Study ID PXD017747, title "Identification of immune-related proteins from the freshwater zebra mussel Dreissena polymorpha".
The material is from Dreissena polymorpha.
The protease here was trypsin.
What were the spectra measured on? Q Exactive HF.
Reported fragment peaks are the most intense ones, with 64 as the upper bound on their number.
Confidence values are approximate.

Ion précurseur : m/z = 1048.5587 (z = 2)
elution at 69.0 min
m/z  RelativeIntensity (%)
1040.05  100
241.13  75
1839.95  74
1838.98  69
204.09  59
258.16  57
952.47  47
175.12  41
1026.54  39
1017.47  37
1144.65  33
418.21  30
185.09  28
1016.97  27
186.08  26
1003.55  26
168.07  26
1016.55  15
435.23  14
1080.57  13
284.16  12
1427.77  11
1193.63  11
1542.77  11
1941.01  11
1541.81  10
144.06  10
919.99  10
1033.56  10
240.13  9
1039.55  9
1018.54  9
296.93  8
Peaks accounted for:
| m/z | ion |
|---|---|
| 1040.05 | parent-NH3++ |
| 241.13 | b2-NH3+ |
| 1838.98 | y15+ |
| 258.16 | b2+ |
| 952.47 | y7+ |
| 175.12 | y1+ |
| 1144.65 | b10+ |
| 418.21 | y3-NH3+ |
| 185.09 | internal PS |
| 1016.55 | b9+ |
| 435.23 | y3+ |
| 1080.57 | y8+ |
| 1427.77 | y11+ |
| 1193.63 | y9+ |
| 1541.81 | y12+ |
| 919.99 | y15++ |
| 1039.55 | parent-H2O++ |
Proposed peptide: TRPSLNSFIKPIC[+57.0215]FPYR 0.99
Modifications: carbamidomethylation on C13
Calculated mass: 2095.1037 Da
Mass error: -0.4 ppm
Bond coverage: 8 of 16
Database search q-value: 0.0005
Source protein: C3/C5 convertase (DPMN_149684, A0A9D4J5J2)
Species: Dreissena polymorpha
Order not shown by the fragments: T1-R2, P3-L5, S7-F8, P11-F14, P15-Y16